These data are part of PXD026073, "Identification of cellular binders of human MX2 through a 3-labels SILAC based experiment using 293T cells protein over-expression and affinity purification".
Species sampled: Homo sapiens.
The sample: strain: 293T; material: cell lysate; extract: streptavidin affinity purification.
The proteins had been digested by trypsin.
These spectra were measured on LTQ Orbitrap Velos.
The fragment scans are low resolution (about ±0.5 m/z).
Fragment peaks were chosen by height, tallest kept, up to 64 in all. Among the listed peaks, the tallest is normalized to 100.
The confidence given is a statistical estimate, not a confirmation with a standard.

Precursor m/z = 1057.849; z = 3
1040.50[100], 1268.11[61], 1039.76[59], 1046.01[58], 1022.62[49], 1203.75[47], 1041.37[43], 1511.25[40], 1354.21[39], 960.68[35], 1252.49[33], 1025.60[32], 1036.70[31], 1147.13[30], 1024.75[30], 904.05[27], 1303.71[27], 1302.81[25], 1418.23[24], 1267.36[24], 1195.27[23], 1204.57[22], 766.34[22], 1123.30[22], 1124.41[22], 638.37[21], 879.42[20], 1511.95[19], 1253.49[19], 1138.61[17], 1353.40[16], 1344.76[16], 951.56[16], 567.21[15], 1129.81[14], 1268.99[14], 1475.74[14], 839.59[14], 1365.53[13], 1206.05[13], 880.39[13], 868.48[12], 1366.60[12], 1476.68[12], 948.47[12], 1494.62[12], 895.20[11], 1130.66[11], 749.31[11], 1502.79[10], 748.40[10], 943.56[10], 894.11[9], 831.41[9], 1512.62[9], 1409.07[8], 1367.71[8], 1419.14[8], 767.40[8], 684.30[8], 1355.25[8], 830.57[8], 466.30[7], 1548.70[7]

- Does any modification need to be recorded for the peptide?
  Yes. To be listed: oxidation on M9, a SILAC label on K10 and a SILAC label on K27.

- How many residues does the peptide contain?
  Residue count: 27.

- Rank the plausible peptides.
  ALEQQVEEM[Oxidation]K[Label:2H(4)]TQLEELEDELQATEDAK[Label:2H(4)], 99%

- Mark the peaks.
  y4+ = 466.30; y5+ = 567.21; y6+ = 638.37; y7+ = 766.34; y8+ = 879.42; y11+ = 1252.49; y12+ = 1365.53; y13+ = 1494.62; b13+ = 1548.70; b14++ = 839.59; b15++ = 904.05; b16++ = 960.68; b19++ = 1147.13; b20++ = 1203.75; b24++ = 1418.23; b25++ = 1475.74; b26++ = 1511.25; b14-H2O++ = 830.57; b16-H2O++ = 951.56; b23-H2O++ = 1344.76; b24-H2O++ = 1409.07; y7-NH3+ or y19+++ = 749.31; y19++ or y10+ = 1123.30; y7+ iso1 = 767.40; y8+ iso1 = 880.39; y11+ iso1 = 1253.49; y12+ iso1 = 1366.60

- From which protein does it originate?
  Myosin-9 (MYH9, P35579), residues 1529 to 1555.

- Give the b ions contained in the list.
  b13, b14, b15, b16, b19, b20, b24, b25 and b26.

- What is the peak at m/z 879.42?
  The signal at m/z 879.42 corresponds to y8+, namely the last 8 residues (LQATEDAK), charge 1+.

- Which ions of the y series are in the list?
  y4, y5, y6, y7, y8, y11, y12 and y13.